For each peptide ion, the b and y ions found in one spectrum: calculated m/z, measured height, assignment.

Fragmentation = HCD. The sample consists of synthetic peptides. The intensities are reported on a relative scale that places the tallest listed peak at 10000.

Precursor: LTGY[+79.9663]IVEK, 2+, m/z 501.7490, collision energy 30
(147.113 700) (y1)
(215.139 2000) (b2)
(276.155 1200) (y2)
(375.224 1400) (y3)
(394.683 200) (y6++)
(445.207 1400) (y7++)
(488.308 700) (y4)
(515.190 1100) (b4)
(628.274 100) (b5)
(731.338 700) (y5)
(788.359 10000) (y6)
(889.407 7500) (y7)

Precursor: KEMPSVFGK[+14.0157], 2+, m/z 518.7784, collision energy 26
(161.128 300) (y1)
(218.150 600) (y2)
(258.145 900) (b2)
(324.689 300) (y6++)
(365.218 800) (y3)
(389.185 2700) (b3)
(390.210 500) (y7++)
(551.319 400) (y5)
(648.372 10000) (y6)
(672.339 100) (b6)
(779.412 8301) (y7)
(819.407 200) (b7)
(876.428 100) (b8)
(908.455 9102) (y8)

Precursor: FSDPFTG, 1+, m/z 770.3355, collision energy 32
(177.087 1000) (y2)
(235.108 400) (b2)
(324.155 1899) (y3)
(350.135 3899) (b3)
(421.208 10000) (y4)
(447.187 3201) (b4)
(536.235 1500) (y5)
(594.256 2200) (b5)
(695.304 1700) (b6)

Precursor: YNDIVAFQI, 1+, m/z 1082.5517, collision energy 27
(260.160 2200) (y2)
(278.114 1500) (b2)
(393.140 10000) (b3)
(407.229 1300) (y3)
(506.225 4700) (b4)
(605.293 2700) (b5)
(676.330 3401) (b6)
(823.398 2300) (b7)
(951.457 800) (b8)

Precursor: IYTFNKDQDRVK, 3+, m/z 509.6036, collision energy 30
(147.113 800) (y1)
(246.181 200) (y2)
(277.155 900) (b2)
(323.188 200) (y5++)
(378.202 100) (b3)
(402.282 800) (y3)
(444.749 100) (y7++)
(501.770 1400) (y8++)
(517.309 300) (y4)
(575.304 2600) (y9++)
(625.828 10000) (y10++)
(645.368 1100) (y5)
(707.360 6899) (y11++)
(760.395 1600) (y6)
(1002.533 1000) (y8)
(1149.601 300) (y9)

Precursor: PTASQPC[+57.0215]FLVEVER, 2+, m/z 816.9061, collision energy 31
(175.119 400) (y1)
(199.108 1000) (b2)
(270.145 900) (b3)
(304.162 200) (y2)
(357.177 800) (b4)
(403.230 400) (y3)
(485.235 1300) (b5)
(532.273 700) (y4)
(574.792 800) (y9++)
(631.341 600) (y5)
(744.425 500) (y6)
(891.493 500) (y7)
(1051.524 500) (y8)
(1148.577 10000) (y9)
(1276.635 700) (y10)
(1363.667 1100) (y11)
(1434.705 800) (y12)
(1535.752 300) (y13)

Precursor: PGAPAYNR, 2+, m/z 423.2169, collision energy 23
(155.081 2600) (b2)
(175.119 100) (y1)
(226.119 6499) (b3)
(289.162 100) (y2)
(310.661 1899) (y5++)
(323.171 200) (b4)
(346.180 1100) (y6++)
(394.208 100) (b5)
(452.225 400) (y3)
(523.262 600) (y4)
(620.315 10000) (y5)
(691.352 1600) (y6)
(748.374 3899) (y7)

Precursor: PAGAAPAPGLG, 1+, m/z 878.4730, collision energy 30
(169.097 600) (b2)
(189.123 200) (y2)
(226.119 700) (b3)
(246.145 100) (y3)
(297.156 2400) (b4)
(343.198 10000) (y4)
(368.193 3999) (b5)
(414.235 600) (y5)
(465.246 2000) (b6)
(511.287 4800) (y6)
(536.283 4299) (b7)
(582.325 1000) (y7)
(633.336 200) (b8)
(690.357 300) (b9)
(803.441 600) (b10)

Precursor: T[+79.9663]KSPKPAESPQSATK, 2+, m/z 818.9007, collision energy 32
(147.113 600) (y1)
(248.160 1500) (y2)
(310.116 700) (b2)
(406.230 700) (y4)
(508.256 600) (y10++)
(620.830 3501) (y12++)
(631.341 2200) (y6)
(664.346 2600) (y13++)
(718.373 1700) (y7)
(728.394 1200) (y14++)
(1015.505 10000) (y10)
(1240.653 8198) (y12)
(1327.685 2500) (y13)

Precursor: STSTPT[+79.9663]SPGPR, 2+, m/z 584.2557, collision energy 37
(175.119 2400) (y1)
(189.087 10000) (b2)
(272.172 1400) (y2)
(329.193 1300) (y3)
(396.176 9702) (y7++)
(426.246 8398) (y4)
(513.278 6401) (y5)
(791.345 1899) (y7)
(979.424 1000) (y9)

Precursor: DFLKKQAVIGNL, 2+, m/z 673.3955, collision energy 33
(132.102 900) (y1)
(246.145 3799) (y2)
(263.103 10000) (b2)
(303.166 2500) (y3)
(376.187 1801) (b3)
(416.250 2000) (y4)
(465.774 800) (b8++)
(485.806 800) (y9++)
(504.282 200) (b4)
(515.319 200) (y5)
(522.316 800) (b9++)
(542.348 700) (y10++)
(550.827 700) (b10++)
(586.356 200) (y6)
(607.848 1000) (b11++)
(615.882 400) (y11++)
(632.377 600) (b5)
(760.435 700) (b6)
(831.472 1000) (b7)
(842.509 700) (y8)
(930.541 2000) (b8)
(970.604 700) (y9)
(1043.625 800) (b9)
(1083.688 200) (y10)
(1100.646 300) (b10)